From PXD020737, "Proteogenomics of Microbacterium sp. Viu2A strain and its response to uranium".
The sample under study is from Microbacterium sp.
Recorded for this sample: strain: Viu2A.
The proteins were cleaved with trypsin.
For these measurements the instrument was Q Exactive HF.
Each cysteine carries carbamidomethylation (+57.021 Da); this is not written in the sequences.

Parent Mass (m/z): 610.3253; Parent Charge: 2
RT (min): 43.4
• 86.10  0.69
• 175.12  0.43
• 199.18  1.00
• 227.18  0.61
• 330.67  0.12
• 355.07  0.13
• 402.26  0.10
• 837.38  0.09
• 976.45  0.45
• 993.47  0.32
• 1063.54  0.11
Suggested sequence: IIAFDEEARR
Estimated probability: 0.90
Theoretical neutral mass: 1218.6357 Da | Bonds covered: 4 of 9 | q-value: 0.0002 | Order not fixed by the main ion series: A3-D5, A8-R9
Assignments:
86.10 immonium L/I
175.12 y1
199.18 a2
227.18 b2
330.67 y5++
402.26 y3
976.45 y8-NH3
993.47 y8